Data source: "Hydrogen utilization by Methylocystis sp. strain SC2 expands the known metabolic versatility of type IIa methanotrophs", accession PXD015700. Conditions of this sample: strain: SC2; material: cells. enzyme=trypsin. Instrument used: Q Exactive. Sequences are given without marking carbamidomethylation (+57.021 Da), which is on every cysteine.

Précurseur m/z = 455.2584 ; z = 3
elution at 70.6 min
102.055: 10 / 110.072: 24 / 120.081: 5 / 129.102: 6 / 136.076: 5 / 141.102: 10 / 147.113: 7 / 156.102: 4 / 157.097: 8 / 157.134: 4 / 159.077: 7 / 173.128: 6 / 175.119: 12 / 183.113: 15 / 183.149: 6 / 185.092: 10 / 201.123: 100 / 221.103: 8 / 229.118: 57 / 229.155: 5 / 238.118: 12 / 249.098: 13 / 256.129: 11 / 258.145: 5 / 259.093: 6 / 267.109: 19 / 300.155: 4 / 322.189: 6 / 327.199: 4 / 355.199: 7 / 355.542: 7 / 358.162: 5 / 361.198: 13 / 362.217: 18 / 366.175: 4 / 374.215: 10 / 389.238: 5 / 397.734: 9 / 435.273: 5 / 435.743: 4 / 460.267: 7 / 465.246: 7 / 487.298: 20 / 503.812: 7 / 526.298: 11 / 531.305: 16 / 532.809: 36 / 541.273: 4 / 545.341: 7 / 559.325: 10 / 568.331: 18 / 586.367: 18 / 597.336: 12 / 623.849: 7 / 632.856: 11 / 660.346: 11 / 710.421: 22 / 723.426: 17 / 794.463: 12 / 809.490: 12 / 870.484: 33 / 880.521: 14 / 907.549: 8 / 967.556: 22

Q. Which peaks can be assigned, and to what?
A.
mz,ion
175.12,y1 +R
374.22,y4 +GAA
487.30,y5 +L
586.37,y6 +V
723.43,y7 +H
362.22,y7^2
794.46,y8 +A
397.73,y8^2
907.55,y9 +L
503.81,y10^2 +V
568.33,y11^2 +E
632.86,y12^2 +E
229.12,b2 +VE
358.16,b3 +E
559.33,y11-H2O^2
623.85,y12-H2O^2
201.12,a2
259.09,internal EE
322.19,internal LAH
102.06,imm(E)
110.07,imm(H)

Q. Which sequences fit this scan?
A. VEEVLAHVLGAAR
How sure: 90%
Close rivals: none found

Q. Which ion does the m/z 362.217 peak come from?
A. The ion y7^2 gives the peak at m/z 362.217; it corresponds to the last 7 residues (HVLGAAR), charge 2+.